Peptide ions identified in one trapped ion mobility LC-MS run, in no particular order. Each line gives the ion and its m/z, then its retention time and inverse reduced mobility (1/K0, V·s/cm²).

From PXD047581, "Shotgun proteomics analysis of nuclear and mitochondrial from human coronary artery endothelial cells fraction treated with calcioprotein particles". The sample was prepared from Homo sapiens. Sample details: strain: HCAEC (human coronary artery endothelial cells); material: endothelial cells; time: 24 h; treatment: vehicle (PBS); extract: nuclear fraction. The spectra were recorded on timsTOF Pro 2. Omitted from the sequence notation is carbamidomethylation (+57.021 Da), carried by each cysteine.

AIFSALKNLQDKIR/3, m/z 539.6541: 33.2 min, 1/K0 0.832
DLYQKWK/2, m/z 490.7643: 13.6 min, 1/K0 0.839
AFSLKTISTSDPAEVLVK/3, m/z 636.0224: 39.5 min, 1/K0 0.839
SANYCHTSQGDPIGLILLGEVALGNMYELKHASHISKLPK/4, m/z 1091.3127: 48.9 min, 1/K0 1.213
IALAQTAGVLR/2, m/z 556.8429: 26.8 min, 1/K0 0.868
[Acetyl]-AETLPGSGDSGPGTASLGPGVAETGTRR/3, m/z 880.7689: 30.7 min, 1/K0 1.096
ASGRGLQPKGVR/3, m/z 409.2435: 7.1 min, 1/K0 0.803
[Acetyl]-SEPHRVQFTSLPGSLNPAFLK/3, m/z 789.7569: 41.8 min, 1/K0 0.939
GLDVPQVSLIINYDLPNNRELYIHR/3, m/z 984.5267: 46.9 min, 1/K0 1.109
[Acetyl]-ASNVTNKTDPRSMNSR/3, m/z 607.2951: 11.3 min, 1/K0 0.847
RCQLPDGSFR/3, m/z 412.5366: 12.6 min, 1/K0 0.766
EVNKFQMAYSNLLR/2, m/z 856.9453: 33.1 min, 1/K0 1.065
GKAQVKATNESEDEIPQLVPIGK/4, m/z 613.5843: 27.6 min, 1/K0 0.916
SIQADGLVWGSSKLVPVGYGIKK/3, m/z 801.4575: 38.7 min, 1/K0 1.080
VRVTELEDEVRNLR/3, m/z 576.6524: 27.7 min, 1/K0 0.898
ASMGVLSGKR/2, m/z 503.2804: 9.6 min, 1/K0 0.856
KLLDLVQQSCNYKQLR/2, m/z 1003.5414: 26.7 min, 1/K0 1.213
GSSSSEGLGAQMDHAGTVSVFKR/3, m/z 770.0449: 22.5 min, 1/K0 1.027
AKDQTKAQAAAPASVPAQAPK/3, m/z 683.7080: 10.2 min, 1/K0 0.886
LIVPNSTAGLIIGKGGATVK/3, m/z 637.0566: 34.3 min, 1/K0 0.952
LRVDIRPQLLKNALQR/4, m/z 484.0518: 30.1 min, 1/K0 0.805
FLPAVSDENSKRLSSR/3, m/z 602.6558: 15.5 min, 1/K0 0.889